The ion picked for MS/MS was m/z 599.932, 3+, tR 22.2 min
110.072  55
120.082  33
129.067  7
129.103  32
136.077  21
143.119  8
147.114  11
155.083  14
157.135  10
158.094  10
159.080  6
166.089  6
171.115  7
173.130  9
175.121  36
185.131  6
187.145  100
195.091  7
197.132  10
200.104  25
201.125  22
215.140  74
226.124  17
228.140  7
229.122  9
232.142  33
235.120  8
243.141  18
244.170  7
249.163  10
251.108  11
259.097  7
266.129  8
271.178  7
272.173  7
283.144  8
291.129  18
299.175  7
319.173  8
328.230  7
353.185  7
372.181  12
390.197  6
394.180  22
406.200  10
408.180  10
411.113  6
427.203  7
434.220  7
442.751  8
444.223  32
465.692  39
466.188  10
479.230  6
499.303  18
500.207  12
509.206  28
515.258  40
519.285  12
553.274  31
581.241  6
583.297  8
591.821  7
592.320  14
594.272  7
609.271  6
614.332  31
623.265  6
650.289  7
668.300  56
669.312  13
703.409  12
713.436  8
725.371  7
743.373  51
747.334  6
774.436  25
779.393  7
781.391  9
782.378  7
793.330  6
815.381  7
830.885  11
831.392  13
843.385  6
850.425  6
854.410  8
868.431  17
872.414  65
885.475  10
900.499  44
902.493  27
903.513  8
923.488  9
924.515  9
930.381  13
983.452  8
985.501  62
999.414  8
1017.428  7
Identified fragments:
175.12: y1
319.17: y3
553.27: y5
668.30: y6
781.39: y7
868.43: y8
983.45: y9
609.27: y11(2+)
830.89: y15(2+)
195.09: b2
581.24: b5
291.13: b5(2+)
408.18: b7(2+)
930.38: b8
465.69: b8(2+)
1017.43: b9
509.21: b9(2+)
623.27: b11(2+)
158.09: y1-17
650.29: y6-18
850.43: y8-18
999.41: b9-18
500.21: b9-18(2+)
594.27: precursor-17(3+)
110.07: H immonium
120.08: F immonium
831.39: y15(2+) M+1
Proposed peptides:
1) HGRDDSFDSLDSFGSR - secure
Intensity explained: 28% | Species: Homo sapiens | Order not shown by the fragments: R3-D5, S6-F7, S12-F13, G14-S15

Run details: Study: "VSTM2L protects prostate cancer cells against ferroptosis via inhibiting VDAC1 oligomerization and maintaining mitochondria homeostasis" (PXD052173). The biological source of the sample is Homo sapiens. Sample conditions: strain: LNCaP; material: cells; health: prostate cancer; genotype: overexpression of 3xFlag-VSTM2L; treatment: anti-Flag pull-down of VSTM2L; extract: anti-Flag immunoprecipitate, gel bands. Protease for the digest: trypsin. Measured on Q Exactive HF (HCD).